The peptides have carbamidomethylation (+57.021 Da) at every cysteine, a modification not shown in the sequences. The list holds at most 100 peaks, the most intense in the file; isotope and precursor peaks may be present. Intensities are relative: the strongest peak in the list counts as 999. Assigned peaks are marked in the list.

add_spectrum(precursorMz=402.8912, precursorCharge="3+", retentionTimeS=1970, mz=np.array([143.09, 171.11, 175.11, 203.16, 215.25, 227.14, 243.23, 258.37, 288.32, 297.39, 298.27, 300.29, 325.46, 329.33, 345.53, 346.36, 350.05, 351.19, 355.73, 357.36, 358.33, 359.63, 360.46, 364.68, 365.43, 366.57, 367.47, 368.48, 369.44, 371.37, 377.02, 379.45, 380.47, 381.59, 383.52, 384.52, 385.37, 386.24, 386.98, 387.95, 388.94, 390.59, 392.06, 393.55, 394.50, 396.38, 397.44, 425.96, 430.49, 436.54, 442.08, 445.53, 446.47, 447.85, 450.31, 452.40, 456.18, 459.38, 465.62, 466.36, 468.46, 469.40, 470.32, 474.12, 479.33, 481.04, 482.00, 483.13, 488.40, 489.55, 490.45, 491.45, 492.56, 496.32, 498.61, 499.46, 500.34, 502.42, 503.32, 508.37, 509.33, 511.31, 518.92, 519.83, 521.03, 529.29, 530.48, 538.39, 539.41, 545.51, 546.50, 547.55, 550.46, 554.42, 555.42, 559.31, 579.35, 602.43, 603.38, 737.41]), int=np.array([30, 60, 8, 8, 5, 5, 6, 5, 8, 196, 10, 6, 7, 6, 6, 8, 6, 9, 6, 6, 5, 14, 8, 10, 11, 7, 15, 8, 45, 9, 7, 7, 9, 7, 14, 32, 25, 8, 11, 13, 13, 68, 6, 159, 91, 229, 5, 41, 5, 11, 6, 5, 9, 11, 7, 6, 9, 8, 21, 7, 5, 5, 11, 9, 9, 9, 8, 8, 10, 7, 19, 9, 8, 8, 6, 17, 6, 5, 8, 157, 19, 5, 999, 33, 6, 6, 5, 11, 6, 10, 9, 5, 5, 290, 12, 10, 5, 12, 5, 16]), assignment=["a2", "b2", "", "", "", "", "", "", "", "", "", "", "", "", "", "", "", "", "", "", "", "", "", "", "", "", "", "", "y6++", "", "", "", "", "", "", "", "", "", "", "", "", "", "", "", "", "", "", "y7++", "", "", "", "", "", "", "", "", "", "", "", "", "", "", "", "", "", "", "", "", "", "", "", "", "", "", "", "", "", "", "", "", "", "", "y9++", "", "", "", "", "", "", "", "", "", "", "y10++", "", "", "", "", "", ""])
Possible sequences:
1) VAGEIPQHISR - high, 99%
PTMs: none
Molecular formula: C52H87N17O16

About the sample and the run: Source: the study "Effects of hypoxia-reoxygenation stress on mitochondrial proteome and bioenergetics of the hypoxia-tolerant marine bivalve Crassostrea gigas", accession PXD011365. Origin (species): Magallana gigas. Recorded for this sample: material: gill mitochondria; extract: phosphoprotein-enriched mitochondrial proteins. Protein digestion was performed with trypsin. Precursor fragmentation: CID. The fragment scans are low resolution (about ±0.5 m/z).